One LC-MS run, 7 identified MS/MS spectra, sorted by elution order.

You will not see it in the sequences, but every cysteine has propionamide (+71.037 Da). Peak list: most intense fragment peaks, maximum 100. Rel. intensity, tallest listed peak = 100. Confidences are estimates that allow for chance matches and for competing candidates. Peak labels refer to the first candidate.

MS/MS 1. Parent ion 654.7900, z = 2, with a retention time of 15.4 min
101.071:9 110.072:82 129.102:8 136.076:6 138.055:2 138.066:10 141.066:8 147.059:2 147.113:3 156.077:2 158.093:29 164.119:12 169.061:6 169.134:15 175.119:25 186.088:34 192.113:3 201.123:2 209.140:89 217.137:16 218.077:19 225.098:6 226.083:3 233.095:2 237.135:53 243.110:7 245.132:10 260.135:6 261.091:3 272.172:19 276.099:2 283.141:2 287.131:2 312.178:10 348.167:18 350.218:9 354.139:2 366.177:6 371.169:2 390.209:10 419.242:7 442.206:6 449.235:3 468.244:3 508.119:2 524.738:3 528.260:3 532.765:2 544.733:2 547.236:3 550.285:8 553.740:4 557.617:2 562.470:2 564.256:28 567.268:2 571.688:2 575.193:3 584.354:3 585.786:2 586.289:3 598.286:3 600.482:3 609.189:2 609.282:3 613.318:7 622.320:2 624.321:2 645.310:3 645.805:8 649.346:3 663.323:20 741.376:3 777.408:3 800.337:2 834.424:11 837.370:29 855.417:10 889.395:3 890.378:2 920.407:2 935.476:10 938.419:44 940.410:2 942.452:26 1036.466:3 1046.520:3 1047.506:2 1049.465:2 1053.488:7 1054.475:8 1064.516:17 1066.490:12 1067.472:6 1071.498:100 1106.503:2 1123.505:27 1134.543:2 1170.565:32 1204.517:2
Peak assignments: y1 (175.12) | y3 (390.21) | y4 (564.26) | y5 (663.32) | y6 (837.37) | y7 (938.42) | y8 (1066.49) | y9 (1123.51) | b2 (186.09) | b3 (243.11) | b4 (371.17) | y4-NH3 (547.24) | y5-H2O (645.31) | y7-H2O (920.41) | y8-NH3 (1049.47) | y8-H2O(2+) (524.74) | y9-NH3(2+) (553.74) | b2-NH3 (169.06) | b3-H2O (225.10) | b3-NH3 (226.08) | b4-NH3 (354.14) | a2 (158.09) | Imm-Q (101.07)
Call: NAGQTCVCTNR, probable, 90%
Modifications: only the fixed ones
Cleavages seen: 8 of 10
Stretches of unproven order: N1-A2, T9-N10
Probably co-isolated: HVESNQGHFPR [z=2] - b2 (237.14) | y2 (272.17) | b3 (366.18) | y3 (419.24) | y5 (613.32) | y6 (741.38) | y7 (855.42) | b8 (889.40) | y8 (942.45) | b9 (1036.47) | y9 (1071.50) | y10 (1170.57)

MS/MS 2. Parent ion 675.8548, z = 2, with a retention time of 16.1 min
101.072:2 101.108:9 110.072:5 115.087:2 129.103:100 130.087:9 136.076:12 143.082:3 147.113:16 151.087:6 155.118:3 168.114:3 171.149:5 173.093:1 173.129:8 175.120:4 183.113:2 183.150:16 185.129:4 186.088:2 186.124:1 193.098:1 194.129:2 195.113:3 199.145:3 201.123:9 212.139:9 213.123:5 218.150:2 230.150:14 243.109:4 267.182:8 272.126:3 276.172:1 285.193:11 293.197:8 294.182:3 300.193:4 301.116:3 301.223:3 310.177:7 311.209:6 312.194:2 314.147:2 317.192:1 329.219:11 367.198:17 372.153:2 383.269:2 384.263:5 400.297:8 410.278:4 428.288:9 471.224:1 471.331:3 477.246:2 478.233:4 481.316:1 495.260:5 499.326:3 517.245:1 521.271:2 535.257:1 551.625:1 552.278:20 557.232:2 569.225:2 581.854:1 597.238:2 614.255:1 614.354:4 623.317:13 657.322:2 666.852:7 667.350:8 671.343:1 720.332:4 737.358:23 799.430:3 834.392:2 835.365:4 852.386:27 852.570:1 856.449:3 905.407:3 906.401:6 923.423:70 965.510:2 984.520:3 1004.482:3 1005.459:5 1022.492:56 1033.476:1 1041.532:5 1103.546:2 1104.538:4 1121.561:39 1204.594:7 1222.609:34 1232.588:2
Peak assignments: y1 (147.11) | y2 (310.18) | y3 (367.20) | y4 (495.26) | y5 (552.28) | y6 (623.32) | y7 (737.36) | y8 (852.39) | y9 (923.42) | y10 (1022.49) | y11 (1121.56) | y12 (1222.61) | b2 (230.15) | b3 (329.22) | b4 (428.29) | b5 (499.33) | b6 (614.35) | b8 (799.43) | b9 (856.45) | b10 (984.52) | b11 (1041.53) | b11(2+) (521.27) | b12 (1204.59) | y1-H2O (129.10) | y1-NH3 (130.09) | y4-H2O (477.25) | y4-NH3 (478.23) | y5-NH3 (535.26) | y7-NH3 (720.33) | y8-NH3 (835.37) | y9-H2O (905.41) | y9-NH3 (906.40) | y10-H2O (1004.48) | y10-NH3 (1005.46) | y11-H2O (1103.55) | y11-NH3 (1104.54) | b2-H2O (212.14) | b2-NH3 (213.12) | b3-H2O (311.21) | b3-NH3 (312.19) | b4-H2O (410.28) | b5-H2O (481.32) | a1 (101.11) | a3 (301.22) | a5 (471.33) | precursor-H2O(2+) (666.85) | internal-VV-CO (171.15) | internal-TV-CO (173.13) | internal-TV-H2O (183.11) | internal-NA (186.09) | internal-VV (199.15) | internal-TV (201.12) | internal-NAG (243.11) | internal-TVV (300.19) | internal-ADN (301.12) | internal-AGQG (314.15) | internal-ADNA (372.15) | Imm-Q (101.07) | Imm-Y (136.08) | precursor-H2O(2+) iso1 (667.35)
Call: KTVVADNAGQGYK, secure, 99%
Modifications: none
Cleavages seen: 12 of 12
Stretches of unproven order: none

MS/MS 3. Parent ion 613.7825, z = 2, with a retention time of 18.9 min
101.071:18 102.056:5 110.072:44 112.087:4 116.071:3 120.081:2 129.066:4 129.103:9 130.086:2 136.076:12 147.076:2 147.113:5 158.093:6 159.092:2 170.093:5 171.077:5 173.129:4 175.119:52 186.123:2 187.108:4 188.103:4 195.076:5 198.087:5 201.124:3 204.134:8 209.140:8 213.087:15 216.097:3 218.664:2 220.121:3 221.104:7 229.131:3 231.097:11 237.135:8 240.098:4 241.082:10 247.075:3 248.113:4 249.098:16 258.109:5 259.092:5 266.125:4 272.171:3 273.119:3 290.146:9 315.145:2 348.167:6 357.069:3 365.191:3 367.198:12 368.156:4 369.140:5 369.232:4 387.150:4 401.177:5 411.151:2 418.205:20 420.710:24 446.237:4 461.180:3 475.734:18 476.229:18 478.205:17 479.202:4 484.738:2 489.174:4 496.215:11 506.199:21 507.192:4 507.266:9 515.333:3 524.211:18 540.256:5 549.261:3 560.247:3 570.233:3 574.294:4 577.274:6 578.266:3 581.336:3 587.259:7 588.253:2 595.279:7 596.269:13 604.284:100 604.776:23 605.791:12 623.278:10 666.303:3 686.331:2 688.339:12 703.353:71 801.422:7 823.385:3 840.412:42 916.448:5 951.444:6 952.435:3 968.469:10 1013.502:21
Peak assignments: y1 (175.12) | y2 (290.15) | y3 (418.21) | y4 (604.28) | y5 (703.35) | y6 (840.41) | y6(2+) (420.71) | y7 (968.47) | y7(2+) (484.74) | y8(2+) (549.26) | b2 (259.09) | b3 (387.15) | b4 (524.21) | b5 (623.28) | y1-NH3 (158.09) | y2-NH3 (273.12) | y3-NH3 (401.18) | y4-NH3 (587.26) | y5-NH3 (686.33) | y6-NH3 (823.39) | y7-NH3 (951.44) | y7-H2O(2+) (475.73) | y7-NH3(2+) (476.23) | y8-H2O(2+) (540.26) | b2-H2O (241.08) | b3-H2O (369.14) | b4-H2O (506.20) | a1 (102.06) | a2 (231.10) | a4 (496.22) | precursor-H2O(2+) (604.78) | internal-HV-CO (209.14) | internal-HV (237.14) | internal-EQ-H2O (240.10) | internal-EQ (258.11) | internal-QH (266.13) | internal-WQ (315.15) | internal-QHV (365.19) | Imm-Q (101.07) | Imm-H (110.07) | Imm-R-NH3 (112.09) | Imm-W (159.09)
Call: EEQHVWQDR, secure, 99%
Modifications: none
Cleavages seen: 8 of 8
Stretches of unproven order: none

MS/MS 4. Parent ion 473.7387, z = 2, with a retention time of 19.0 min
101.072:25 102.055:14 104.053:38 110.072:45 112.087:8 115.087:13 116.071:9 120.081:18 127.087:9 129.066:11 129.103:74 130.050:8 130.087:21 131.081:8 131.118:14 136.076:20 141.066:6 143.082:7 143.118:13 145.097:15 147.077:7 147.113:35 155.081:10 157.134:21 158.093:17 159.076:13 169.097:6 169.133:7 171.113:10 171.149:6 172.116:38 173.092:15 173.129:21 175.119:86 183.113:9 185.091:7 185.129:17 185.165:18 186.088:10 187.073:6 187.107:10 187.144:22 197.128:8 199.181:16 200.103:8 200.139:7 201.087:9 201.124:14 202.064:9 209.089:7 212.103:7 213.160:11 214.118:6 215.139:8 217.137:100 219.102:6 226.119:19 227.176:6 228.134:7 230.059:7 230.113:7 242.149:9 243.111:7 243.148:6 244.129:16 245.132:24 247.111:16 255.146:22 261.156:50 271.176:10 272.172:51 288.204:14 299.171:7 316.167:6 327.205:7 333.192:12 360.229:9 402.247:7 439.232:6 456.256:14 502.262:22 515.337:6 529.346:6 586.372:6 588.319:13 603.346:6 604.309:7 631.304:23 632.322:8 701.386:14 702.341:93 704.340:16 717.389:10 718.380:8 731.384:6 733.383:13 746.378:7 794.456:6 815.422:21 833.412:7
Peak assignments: y1 (175.12) | y2 (272.17) | y4 (502.26) | y5 (631.30) | y6 (702.34) | y7 (815.42) | b2 (245.13) | b3 (316.17) | y1-NH3 (158.09) | y2-NH3 (255.15) | a2 (217.14) | Imm-E (102.06) | Imm-M (104.05) | Imm-R-NH3 (112.09)
Call: MLAETEPR, secure, 99%
Modifications: none
Cleavages seen: 6 of 7
Stretches of unproven order: T5-E6

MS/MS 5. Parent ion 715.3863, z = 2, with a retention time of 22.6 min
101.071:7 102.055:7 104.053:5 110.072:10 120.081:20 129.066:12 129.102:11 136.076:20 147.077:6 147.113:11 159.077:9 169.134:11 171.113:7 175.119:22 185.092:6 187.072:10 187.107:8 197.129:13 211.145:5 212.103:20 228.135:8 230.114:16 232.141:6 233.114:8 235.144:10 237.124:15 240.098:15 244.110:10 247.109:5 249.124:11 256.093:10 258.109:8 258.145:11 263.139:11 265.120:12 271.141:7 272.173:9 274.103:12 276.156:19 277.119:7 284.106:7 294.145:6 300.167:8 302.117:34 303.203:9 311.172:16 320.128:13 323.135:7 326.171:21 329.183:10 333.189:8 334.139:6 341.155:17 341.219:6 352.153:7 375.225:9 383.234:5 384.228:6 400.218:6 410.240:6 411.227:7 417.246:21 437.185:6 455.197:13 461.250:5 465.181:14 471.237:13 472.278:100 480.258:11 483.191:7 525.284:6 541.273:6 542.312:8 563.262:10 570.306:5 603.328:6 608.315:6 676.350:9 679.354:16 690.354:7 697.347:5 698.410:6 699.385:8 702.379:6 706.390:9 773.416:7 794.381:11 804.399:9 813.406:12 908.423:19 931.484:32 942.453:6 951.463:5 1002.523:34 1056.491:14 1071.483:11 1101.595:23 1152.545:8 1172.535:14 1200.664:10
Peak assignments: y1 (175.12) | y2 (272.17) | y6 (702.38) | y7 (773.42) | y9 (931.48) | y10 (1002.52) | y11 (1101.60) | y12 (1200.66) | b2 (230.11) | b3 (329.18) | b2-H2O (212.10) | b3-H2O (311.17) | b4-H2O (410.24) | b4-NH3 (411.23) | a1 (101.07) | internal-VAG (228.14) | Imm-E (102.06)
Call: QTVVAGTATEVTPR, secure, 99%
Modifications: none
Cleavages seen: 8 of 13
Stretches of unproven order: Q1-T2, G6-T7, T9-T12
Probably co-isolated: FESNFNTQATNR [z=2] - b2 (277.12) | y4 (461.25) | y6 (690.35) | y7 (804.40) | y8 (951.46) | y10 (1152.55)

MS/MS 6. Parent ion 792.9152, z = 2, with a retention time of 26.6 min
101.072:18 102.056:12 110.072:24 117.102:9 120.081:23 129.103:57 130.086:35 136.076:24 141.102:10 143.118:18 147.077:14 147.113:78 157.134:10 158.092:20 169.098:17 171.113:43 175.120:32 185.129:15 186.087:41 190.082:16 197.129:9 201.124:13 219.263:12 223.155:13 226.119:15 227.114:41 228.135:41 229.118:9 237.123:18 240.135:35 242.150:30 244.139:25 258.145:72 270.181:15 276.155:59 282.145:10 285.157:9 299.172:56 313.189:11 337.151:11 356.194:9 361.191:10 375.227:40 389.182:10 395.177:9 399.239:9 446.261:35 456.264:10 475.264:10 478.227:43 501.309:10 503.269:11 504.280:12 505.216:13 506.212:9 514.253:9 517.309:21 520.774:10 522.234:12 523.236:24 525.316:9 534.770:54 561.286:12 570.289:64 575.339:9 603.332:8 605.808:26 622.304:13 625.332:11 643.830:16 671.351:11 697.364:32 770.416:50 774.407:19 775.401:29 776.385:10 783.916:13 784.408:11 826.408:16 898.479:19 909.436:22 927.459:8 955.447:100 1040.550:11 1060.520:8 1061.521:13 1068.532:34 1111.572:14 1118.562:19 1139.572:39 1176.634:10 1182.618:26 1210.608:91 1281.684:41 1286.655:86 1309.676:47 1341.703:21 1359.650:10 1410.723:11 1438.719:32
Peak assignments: y1 (175.12) | y7 (770.42) | y8 (898.48) | y10 (1118.56) | y12 (1286.66) | y12(2+) (643.83) | b2 (186.09) | b3 (299.17) | b11 (1111.57) | b12 (1210.61) | b14 (1410.72) | y4-H2O (456.26) | b3-NH3 (282.15) | a2 (158.09) | precursor-H2O(2+) (783.92) | precursor-NH3(2+) (784.41) | internal-PAG (226.12) | internal-YQP (389.18) | Imm-Q (101.07) | Imm-E (102.06) | Imm-Y (136.08)
Call: NALPAGYQPAQVAER, secure, 99%
Modifications: none
Cleavages seen: 8 of 14
Stretches of unproven order: N1-A2, P4-A5, G6-Y7, P9-Q11, A13-E14

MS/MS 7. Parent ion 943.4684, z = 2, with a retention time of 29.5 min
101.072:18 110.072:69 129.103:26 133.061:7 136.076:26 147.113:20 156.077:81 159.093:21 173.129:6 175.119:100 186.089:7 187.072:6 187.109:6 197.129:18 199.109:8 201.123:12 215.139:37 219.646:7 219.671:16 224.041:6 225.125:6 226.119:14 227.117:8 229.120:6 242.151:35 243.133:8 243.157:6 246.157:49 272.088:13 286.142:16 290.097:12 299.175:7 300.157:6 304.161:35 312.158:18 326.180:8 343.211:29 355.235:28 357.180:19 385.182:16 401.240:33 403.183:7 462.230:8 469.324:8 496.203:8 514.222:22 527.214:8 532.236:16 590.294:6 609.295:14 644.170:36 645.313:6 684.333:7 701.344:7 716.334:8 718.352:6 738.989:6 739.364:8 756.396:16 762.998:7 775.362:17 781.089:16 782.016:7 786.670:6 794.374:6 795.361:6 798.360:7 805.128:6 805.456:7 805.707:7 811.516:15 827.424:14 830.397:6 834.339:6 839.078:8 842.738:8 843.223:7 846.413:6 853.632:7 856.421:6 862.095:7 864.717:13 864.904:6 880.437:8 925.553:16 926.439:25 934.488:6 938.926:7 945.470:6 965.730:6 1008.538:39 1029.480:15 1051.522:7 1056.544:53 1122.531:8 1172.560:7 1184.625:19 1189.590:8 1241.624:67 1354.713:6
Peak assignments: y1 (175.12) | y2 (246.16) | y4 (462.23) | y5 (590.29) | y6 (718.35) | y7 (846.41) | y9 (1056.54) | y10 (1184.63) | y11 (1241.62) | y12 (1354.71) | b2 (243.13) | b5 (532.24) | b6 (645.31) | b8 (830.40) | b2-H2O (225.13) | b3-H2O (312.16) | b5-H2O (514.22) | b7-H2O (684.33) | b9-NH3 (926.44) | a2 (215.14) | internal-SDS-H2O (272.09) | internal-SDS (290.10) | internal-LGQ (299.18) | internal-QQQ (385.18) | internal-ISDS (403.18) | Imm-Q (101.07)
Call: EISDSLGQLPQQQTDAR, secure, 99%
Modifications: none
Cleavages seen: 11 of 16
Stretches of unproven order: E1-I2, S3-S5, L9-P10, T14-D15

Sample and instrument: The peptides come from proteins digested with trypsin. Mass spectrometer: Q Exactive.